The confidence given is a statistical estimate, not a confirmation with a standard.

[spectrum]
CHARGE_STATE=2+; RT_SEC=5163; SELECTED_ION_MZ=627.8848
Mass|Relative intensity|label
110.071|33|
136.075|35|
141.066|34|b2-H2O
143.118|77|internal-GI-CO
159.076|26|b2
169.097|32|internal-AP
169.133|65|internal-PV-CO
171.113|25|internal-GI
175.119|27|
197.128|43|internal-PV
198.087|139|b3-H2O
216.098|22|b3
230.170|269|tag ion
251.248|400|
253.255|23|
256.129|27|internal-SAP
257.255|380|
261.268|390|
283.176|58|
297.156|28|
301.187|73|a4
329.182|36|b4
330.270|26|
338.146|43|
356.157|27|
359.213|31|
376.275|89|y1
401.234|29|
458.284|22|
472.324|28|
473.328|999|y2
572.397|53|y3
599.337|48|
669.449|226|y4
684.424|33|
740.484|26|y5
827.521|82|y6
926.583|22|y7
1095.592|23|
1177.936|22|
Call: GTGIVSAPVPK(tmt)
ID confidence: 0.99
Calculated mass: 1253.7546 Da | Mass error: +0.3 ppm | Backbone bonds with an ion: 9 of 10 | Species: Mytilus galloprovincialis | Precursor neutral mass: 1253.755 Da | Residues the ladder does not order: G1-T2

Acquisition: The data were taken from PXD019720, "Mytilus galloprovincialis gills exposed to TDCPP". The specimen is from Mytilus galloprovincialis. Sample details: run type: fraction series; material: gills; mixed conditions: control, solvent control (acetone) and TDCPP 10 µg/L at 7 and 28 days; extract: high pH reversed-phase peptide fraction; fraction: fraction 4. For digestion, trypsin was used. The instrument was LTQ Orbitrap Elite.